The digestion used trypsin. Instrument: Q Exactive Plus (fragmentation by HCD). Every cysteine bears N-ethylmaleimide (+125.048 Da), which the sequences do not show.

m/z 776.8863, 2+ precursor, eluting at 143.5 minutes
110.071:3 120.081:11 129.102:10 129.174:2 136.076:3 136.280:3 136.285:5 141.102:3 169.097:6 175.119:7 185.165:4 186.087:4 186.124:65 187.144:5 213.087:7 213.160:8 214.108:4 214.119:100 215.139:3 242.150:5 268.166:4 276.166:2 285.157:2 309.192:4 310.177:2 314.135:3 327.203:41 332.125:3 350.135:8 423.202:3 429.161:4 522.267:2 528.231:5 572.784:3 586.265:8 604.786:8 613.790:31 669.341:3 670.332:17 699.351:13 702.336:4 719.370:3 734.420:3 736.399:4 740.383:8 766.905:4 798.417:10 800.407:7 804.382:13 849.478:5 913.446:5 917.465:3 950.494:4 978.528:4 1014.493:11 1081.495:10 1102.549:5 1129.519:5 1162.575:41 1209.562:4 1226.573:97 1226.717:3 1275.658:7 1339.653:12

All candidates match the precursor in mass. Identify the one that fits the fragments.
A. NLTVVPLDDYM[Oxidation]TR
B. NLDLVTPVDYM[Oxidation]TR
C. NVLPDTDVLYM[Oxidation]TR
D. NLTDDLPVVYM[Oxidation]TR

Candidate C: NVLPDTDVLYM[Oxidation]TR. In terms of matched b and y ions, the counts are 4 for A, 4 for B, 15 for C and 4 for D.

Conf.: 99%
Peak identities: 136.076 Y immonium | 175.119 y1 | 185.165 internal-VL-CO | 186.124 a2 | 213.087 internal-PD | 213.160 internal-VL | 214.119 b2 | 276.166 y2 | 309.192 b3-H2O | 310.177 b3-NH3 | 314.135 internal-PDT | 327.203 b3 | 423.202 y3 | 429.161 internal-PDTD | 522.267 y4-CH4SO | 528.231 internal-PDTDV | 586.265 y4 | 604.786 y10-H2O++ | 613.790 y10++ | 670.332 y11++ | 699.351 y5 | 734.420 y6-CH4SO | 798.417 y6 | 913.446 y7 | 950.494 y8-CH4SO | 1014.493 y8 | 1129.519 y9 | 1162.575 y10-CH4SO | 1226.573 y10 | 1275.658 y11-CH4SO | 1339.653 y11